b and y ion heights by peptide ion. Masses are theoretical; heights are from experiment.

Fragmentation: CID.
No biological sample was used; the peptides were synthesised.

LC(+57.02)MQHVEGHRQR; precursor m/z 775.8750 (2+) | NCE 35
peak_mz = 274.122, abundance = 0.098, annotation = b2
peak_mz = 303.178, abundance = 0.181, annotation = y2
peak_mz = 385.178, abundance = 0.018, annotation = b6++
peak_mz = 405.162, abundance = 0.064, annotation = b3
peak_mz = 441.239, abundance = 0.012, annotation = y7++
peak_mz = 449.699, abundance = 0.017, annotation = b7++
peak_mz = 459.279, abundance = 0.011, annotation = y3
peak_mz = 478.210, abundance = 0.011, annotation = b8++
peak_mz = 509.768, abundance = 0.070, annotation = y8++
peak_mz = 533.221, abundance = 0.031, annotation = b4
peak_mz = 573.797, abundance = 0.029, annotation = y9++
peak_mz = 596.338, abundance = 0.106, annotation = y4
peak_mz = 639.318, abundance = 0.181, annotation = y10++
peak_mz = 653.359, abundance = 1.000, annotation = y5
peak_mz = 670.280, abundance = 0.272, annotation = b5
peak_mz = 688.819, abundance = 0.156, annotation = b11++
peak_mz = 719.333, abundance = 0.170, annotation = y11++
peak_mz = 769.348, abundance = 0.336, annotation = b6
peak_mz = 881.470, abundance = 0.058, annotation = y7
peak_mz = 898.391, abundance = 0.855, annotation = b7
peak_mz = 955.412, abundance = 0.081, annotation = b8
peak_mz = 1018.529, abundance = 0.073, annotation = y8
peak_mz = 1092.471, abundance = 0.111, annotation = b9
peak_mz = 1146.588, abundance = 0.006, annotation = y9
peak_mz = 1248.573, abundance = 0.109, annotation = b10
peak_mz = 1376.631, abundance = 0.198, annotation = b11

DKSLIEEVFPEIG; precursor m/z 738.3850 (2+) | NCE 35
peak_mz = 244.129, abundance = 0.008, annotation = b2
peak_mz = 318.166, abundance = 0.008, annotation = y3
peak_mz = 331.161, abundance = 0.007, annotation = b3
peak_mz = 343.690, abundance = 0.001, annotation = b6++
peak_mz = 408.211, abundance = 0.002, annotation = b7++
peak_mz = 415.219, abundance = 0.531, annotation = y4
peak_mz = 444.245, abundance = 0.029, annotation = b4
peak_mz = 531.279, abundance = 0.005, annotation = b9++
peak_mz = 557.329, abundance = 0.205, annotation = b5
peak_mz = 562.287, abundance = 0.590, annotation = y5
peak_mz = 579.806, abundance = 0.012, annotation = b10++
peak_mz = 644.327, abundance = 0.127, annotation = b11++
peak_mz = 661.356, abundance = 0.044, annotation = y6
peak_mz = 686.372, abundance = 0.393, annotation = b6
peak_mz = 700.869, abundance = 1.000, annotation = b12++
peak_mz = 790.398, abundance = 0.113, annotation = y7
peak_mz = 815.415, abundance = 0.071, annotation = b7
peak_mz = 914.483, abundance = 0.662, annotation = b8
peak_mz = 919.441, abundance = 0.210, annotation = y8
peak_mz = 1032.525, abundance = 0.039, annotation = y9
peak_mz = 1061.551, abundance = 0.955, annotation = b9
peak_mz = 1145.609, abundance = 0.005, annotation = y10
peak_mz = 1158.604, abundance = 0.034, annotation = b10
peak_mz = 1232.641, abundance = 0.022, annotation = y11
peak_mz = 1287.647, abundance = 0.212, annotation = b11
peak_mz = 1360.736, abundance = 0.001, annotation = y12
peak_mz = 1400.731, abundance = 0.001, annotation = b12

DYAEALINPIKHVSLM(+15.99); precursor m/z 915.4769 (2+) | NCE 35
peak_mz = 279.098, abundance = 0.064, annotation = b2
peak_mz = 279.137, abundance = 0.064, annotation = y2
peak_mz = 350.135, abundance = 0.058, annotation = b3
peak_mz = 366.169, abundance = 0.088, annotation = y3
peak_mz = 465.238, abundance = 0.069, annotation = y4
peak_mz = 479.177, abundance = 0.071, annotation = b4
peak_mz = 550.214, abundance = 0.219, annotation = b5
peak_mz = 584.331, abundance = 0.052, annotation = y10++
peak_mz = 602.297, abundance = 0.207, annotation = y5
peak_mz = 640.873, abundance = 0.054, annotation = y11++
peak_mz = 663.298, abundance = 0.581, annotation = b6
peak_mz = 676.392, abundance = 0.098, annotation = y12++
peak_mz = 683.362, abundance = 0.383, annotation = b12++
peak_mz = 730.392, abundance = 0.164, annotation = y6
peak_mz = 732.896, abundance = 0.443, annotation = b13++
peak_mz = 740.913, abundance = 0.197, annotation = y13++
peak_mz = 776.383, abundance = 1.000, annotation = b7
peak_mz = 776.412, abundance = 1.000, annotation = b14++
peak_mz = 776.432, abundance = 1.000, annotation = y14++
peak_mz = 832.954, abundance = 0.445, annotation = b15++
peak_mz = 843.476, abundance = 0.096, annotation = y7
peak_mz = 857.963, abundance = 0.652, annotation = y15++
peak_mz = 890.425, abundance = 0.251, annotation = b8
peak_mz = 940.528, abundance = 0.597, annotation = y8
peak_mz = 987.478, abundance = 0.067, annotation = b9
peak_mz = 1054.571, abundance = 0.583, annotation = y9
peak_mz = 1100.562, abundance = 0.077, annotation = b10
peak_mz = 1167.655, abundance = 0.253, annotation = y10
peak_mz = 1228.657, abundance = 0.055, annotation = b11
peak_mz = 1280.740, abundance = 0.112, annotation = y11
peak_mz = 1351.777, abundance = 0.035, annotation = y12
peak_mz = 1365.716, abundance = 0.031, annotation = b12
peak_mz = 1464.785, abundance = 0.351, annotation = b13
peak_mz = 1480.819, abundance = 0.016, annotation = y13
peak_mz = 1551.817, abundance = 0.078, annotation = b14
peak_mz = 1551.856, abundance = 0.078, annotation = y14
peak_mz = 1664.901, abundance = 0.016, annotation = b15

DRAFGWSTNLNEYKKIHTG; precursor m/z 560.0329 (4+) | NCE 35
peak_mz = 172.090, abundance = 0.001, annotation = b3++
peak_mz = 177.087, abundance = 0.006, annotation = y2
peak_mz = 214.119, abundance = 0.002, annotation = y4++
peak_mz = 228.478, abundance = 0.004, annotation = y6+++
peak_mz = 272.135, abundance = 0.015, annotation = b2
peak_mz = 274.135, abundance = 0.009, annotation = b5++
peak_mz = 278.166, abundance = 0.002, annotation = y5++
peak_mz = 314.146, abundance = 0.006, annotation = y3
peak_mz = 342.214, abundance = 0.006, annotation = y6++
peak_mz = 343.172, abundance = 0.033, annotation = b3
peak_mz = 363.861, abundance = 0.001, annotation = y9+++
peak_mz = 367.174, abundance = 0.284, annotation = b6++
peak_mz = 410.690, abundance = 0.090, annotation = b7++
peak_mz = 423.745, abundance = 0.051, annotation = y7++
peak_mz = 427.230, abundance = 0.005, annotation = y4
peak_mz = 439.570, abundance = 0.021, annotation = y11+++
peak_mz = 461.214, abundance = 0.038, annotation = b8++
peak_mz = 473.253, abundance = 0.230, annotation = y12+++
peak_mz = 488.267, abundance = 0.008, annotation = y8++
peak_mz = 490.241, abundance = 0.301, annotation = b4
peak_mz = 518.236, abundance = 0.042, annotation = b9++
peak_mz = 545.288, abundance = 0.090, annotation = y9++
peak_mz = 547.262, abundance = 0.539, annotation = b5
peak_mz = 561.602, abundance = 0.001, annotation = b14+++
peak_mz = 564.290, abundance = 0.013, annotation = y14+++
peak_mz = 574.778, abundance = 0.033, annotation = b10++
peak_mz = 583.297, abundance = 0.024, annotation = y15+++
peak_mz = 601.830, abundance = 0.215, annotation = y10++
peak_mz = 604.301, abundance = 0.014, annotation = b15+++
peak_mz = 632.320, abundance = 0.018, annotation = y16+++
peak_mz = 658.852, abundance = 0.542, annotation = y11++
peak_mz = 683.420, abundance = 0.009, annotation = y6
peak_mz = 687.682, abundance = 0.044, annotation = b17+++
peak_mz = 696.321, abundance = 0.008, annotation = b12++
peak_mz = 709.375, abundance = 0.661, annotation = y12++
peak_mz = 721.364, abundance = 0.009, annotation = b18+++
peak_mz = 733.342, abundance = 0.274, annotation = b6
peak_mz = 752.891, abundance = 1.000, annotation = y13++
peak_mz = 820.374, abundance = 0.078, annotation = b7
peak_mz = 841.900, abundance = 0.001, annotation = b14++
peak_mz = 845.931, abundance = 0.027, annotation = y14++
peak_mz = 846.483, abundance = 0.027, annotation = y7
peak_mz = 874.442, abundance = 0.015, annotation = y15++
peak_mz = 921.421, abundance = 0.008, annotation = b8
peak_mz = 962.489, abundance = 0.001, annotation = b16++
peak_mz = 975.526, abundance = 0.001, annotation = y8
peak_mz = 983.495, abundance = 0.001, annotation = y17++
peak_mz = 1035.464, abundance = 0.004, annotation = b9
peak_mz = 1061.545, abundance = 0.001, annotation = y18++
peak_mz = 1089.569, abundance = 0.001, annotation = y9

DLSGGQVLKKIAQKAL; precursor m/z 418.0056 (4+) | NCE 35
peak_mz = 132.102, abundance = 0.152, annotation = y1
peak_mz = 166.121, abundance = 0.014, annotation = y3++
peak_mz = 203.139, abundance = 0.018, annotation = y2
peak_mz = 229.118, abundance = 0.080, annotation = b2
peak_mz = 230.150, abundance = 0.022, annotation = y4++
peak_mz = 257.841, abundance = 0.029, annotation = y7+++
peak_mz = 265.668, abundance = 0.052, annotation = y5++
peak_mz = 300.539, abundance = 0.017, annotation = y8+++
peak_mz = 316.150, abundance = 0.029, annotation = b3
peak_mz = 322.211, abundance = 0.066, annotation = y6++
peak_mz = 331.234, abundance = 0.135, annotation = y3
peak_mz = 338.234, abundance = 0.189, annotation = y9+++
peak_mz = 371.257, abundance = 0.089, annotation = y10+++
peak_mz = 373.172, abundance = 0.100, annotation = b4
peak_mz = 380.564, abundance = 0.465, annotation = b11+++
peak_mz = 404.243, abundance = 0.244, annotation = b12+++
peak_mz = 430.193, abundance = 0.057, annotation = b5
peak_mz = 449.753, abundance = 0.100, annotation = b9++
peak_mz = 450.305, abundance = 0.100, annotation = y8++
peak_mz = 451.957, abundance = 0.041, annotation = y13+++
peak_mz = 459.293, abundance = 0.138, annotation = y4
peak_mz = 480.968, abundance = 0.589, annotation = y14+++
peak_mz = 506.848, abundance = 0.454, annotation = y9++
peak_mz = 513.307, abundance = 1.000, annotation = b15+++
peak_mz = 530.330, abundance = 0.212, annotation = y5
peak_mz = 556.382, abundance = 0.046, annotation = y10++
peak_mz = 558.252, abundance = 0.024, annotation = b6
peak_mz = 570.343, abundance = 0.281, annotation = b11++
peak_mz = 620.411, abundance = 0.099, annotation = y11++
peak_mz = 643.414, abundance = 0.095, annotation = y6
peak_mz = 648.922, abundance = 0.095, annotation = y12++
peak_mz = 657.320, abundance = 0.426, annotation = b7
peak_mz = 677.432, abundance = 0.007, annotation = y13++
peak_mz = 769.457, abundance = 0.005, annotation = b15++
peak_mz = 770.404, abundance = 0.004, annotation = b8
peak_mz = 771.509, abundance = 0.035, annotation = y7
peak_mz = 777.490, abundance = 0.002, annotation = y15++
peak_mz = 898.499, abundance = 0.019, annotation = b9
peak_mz = 899.604, abundance = 0.012, annotation = y8
peak_mz = 1012.688, abundance = 0.001, annotation = y9

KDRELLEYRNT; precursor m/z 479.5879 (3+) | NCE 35
peak_mz = 200.619, abundance = 0.005, annotation = b3++
peak_mz = 234.108, abundance = 0.012, annotation = y2
peak_mz = 244.129, abundance = 0.028, annotation = b2
peak_mz = 265.140, abundance = 0.032, annotation = b4++
peak_mz = 277.140, abundance = 0.031, annotation = y4++
peak_mz = 321.682, abundance = 0.005, annotation = b5++
peak_mz = 341.661, abundance = 0.020, annotation = y5++
peak_mz = 378.224, abundance = 0.462, annotation = b6++
peak_mz = 390.210, abundance = 0.133, annotation = y3
peak_mz = 398.203, abundance = 0.069, annotation = y6++
peak_mz = 400.230, abundance = 0.015, annotation = b3
peak_mz = 442.745, abundance = 0.182, annotation = b7++
peak_mz = 519.267, abundance = 0.008, annotation = y8++
peak_mz = 524.277, abundance = 0.042, annotation = b8++
peak_mz = 529.273, abundance = 0.030, annotation = b4
peak_mz = 553.273, abundance = 0.971, annotation = y4
peak_mz = 597.317, abundance = 0.252, annotation = y9++
peak_mz = 602.328, abundance = 0.084, annotation = b9++
peak_mz = 642.357, abundance = 0.122, annotation = b5
peak_mz = 654.831, abundance = 0.799, annotation = y10++
peak_mz = 659.349, abundance = 0.219, annotation = b10++
peak_mz = 682.315, abundance = 1.000, annotation = y5
peak_mz = 755.441, abundance = 0.057, annotation = b6
peak_mz = 795.400, abundance = 0.149, annotation = y6
peak_mz = 884.484, abundance = 0.015, annotation = b7
peak_mz = 908.484, abundance = 0.023, annotation = y7
peak_mz = 1037.526, abundance = 0.005, annotation = y8
peak_mz = 1047.547, abundance = 0.001, annotation = b8

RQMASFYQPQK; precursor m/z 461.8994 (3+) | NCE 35
peak_mz = 138.089, abundance = 0.010, annotation = y2++
peak_mz = 143.087, abundance = 0.006, annotation = b2++
peak_mz = 147.113, abundance = 0.138, annotation = y1
peak_mz = 208.607, abundance = 0.046, annotation = b3++
peak_mz = 244.126, abundance = 0.176, annotation = b4++
peak_mz = 250.645, abundance = 0.035, annotation = y4++
peak_mz = 275.171, abundance = 0.029, annotation = y2
peak_mz = 285.167, abundance = 0.097, annotation = b2
peak_mz = 287.642, abundance = 0.119, annotation = b5++
peak_mz = 332.177, abundance = 0.488, annotation = y5++
peak_mz = 361.176, abundance = 0.221, annotation = b6++
peak_mz = 372.224, abundance = 0.841, annotation = y3
peak_mz = 405.711, abundance = 0.490, annotation = y6++
peak_mz = 416.207, abundance = 0.227, annotation = b3
peak_mz = 442.708, abundance = 1.000, annotation = b7++
peak_mz = 449.227, abundance = 0.491, annotation = y7++
peak_mz = 487.245, abundance = 0.352, annotation = b4
peak_mz = 500.283, abundance = 0.445, annotation = y4
peak_mz = 506.737, abundance = 0.672, annotation = b8++
peak_mz = 550.266, abundance = 0.047, annotation = y9++
peak_mz = 555.263, abundance = 0.052, annotation = b9++
peak_mz = 574.277, abundance = 0.329, annotation = b5
peak_mz = 614.295, abundance = 0.036, annotation = y10++
peak_mz = 619.293, abundance = 0.957, annotation = b10++
peak_mz = 663.346, abundance = 0.868, annotation = y5
peak_mz = 721.345, abundance = 0.488, annotation = b6
peak_mz = 810.414, abundance = 0.151, annotation = y6
peak_mz = 884.408, abundance = 0.051, annotation = b7
peak_mz = 897.446, abundance = 0.148, annotation = y7
peak_mz = 968.484, abundance = 0.005, annotation = y8
peak_mz = 1012.467, abundance = 0.102, annotation = b8

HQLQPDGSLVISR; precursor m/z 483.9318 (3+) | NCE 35
peak_mz = 175.119, abundance = 0.029, annotation = y1
peak_mz = 190.108, abundance = 0.001, annotation = b3++
peak_mz = 237.655, abundance = 0.080, annotation = y4++
peak_mz = 254.137, abundance = 0.059, annotation = b4++
peak_mz = 262.151, abundance = 0.135, annotation = y2
peak_mz = 266.125, abundance = 0.010, annotation = b2
peak_mz = 294.197, abundance = 0.100, annotation = y5++
peak_mz = 302.664, abundance = 0.008, annotation = b5++
peak_mz = 337.713, abundance = 0.016, annotation = y6++
peak_mz = 360.177, abundance = 0.020, annotation = b6++
peak_mz = 366.224, abundance = 0.020, annotation = y7++
peak_mz = 375.235, abundance = 0.671, annotation = y3
peak_mz = 379.209, abundance = 0.023, annotation = b3
peak_mz = 388.688, abundance = 0.030, annotation = b7++
peak_mz = 432.204, abundance = 0.143, annotation = b8++
peak_mz = 472.264, abundance = 1.000, annotation = y9++
peak_mz = 474.303, abundance = 0.918, annotation = y4
peak_mz = 488.746, abundance = 0.049, annotation = b9++
peak_mz = 507.267, abundance = 0.325, annotation = b4
peak_mz = 536.293, abundance = 0.007, annotation = y10++
peak_mz = 538.280, abundance = 0.659, annotation = b10++
peak_mz = 587.388, abundance = 0.129, annotation = y5
peak_mz = 594.822, abundance = 0.180, annotation = b11++
peak_mz = 604.320, abundance = 0.007, annotation = b5
peak_mz = 638.338, abundance = 0.150, annotation = b12++
peak_mz = 656.865, abundance = 0.006, annotation = y12++
peak_mz = 674.420, abundance = 0.024, annotation = y6
peak_mz = 719.347, abundance = 0.031, annotation = b6
peak_mz = 731.441, abundance = 0.049, annotation = y7
peak_mz = 776.369, abundance = 0.014, annotation = b7
peak_mz = 846.468, abundance = 0.050, annotation = y8
peak_mz = 863.401, abundance = 0.069, annotation = b8
peak_mz = 943.521, abundance = 0.032, annotation = y9
peak_mz = 976.485, abundance = 0.039, annotation = b9
peak_mz = 1071.579, abundance = 0.001, annotation = y10
peak_mz = 1075.553, abundance = 0.003, annotation = b10

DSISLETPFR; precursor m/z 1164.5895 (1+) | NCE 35
peak_mz = 403.182, abundance = 0.003, annotation = b4
peak_mz = 419.240, abundance = 0.037, annotation = y3
peak_mz = 516.266, abundance = 0.002, annotation = b5
peak_mz = 520.288, abundance = 0.205, annotation = y4
peak_mz = 645.309, abundance = 0.004, annotation = b6
peak_mz = 649.330, abundance = 0.009, annotation = y5
peak_mz = 746.357, abundance = 0.011, annotation = b7
peak_mz = 762.414, abundance = 0.029, annotation = y6
peak_mz = 843.409, abundance = 0.001, annotation = b8
peak_mz = 849.446, abundance = 0.016, annotation = y7
peak_mz = 962.531, abundance = 0.019, annotation = y8
peak_mz = 990.478, abundance = 0.003, annotation = b9
peak_mz = 1049.563, abundance = 1.000, annotation = y9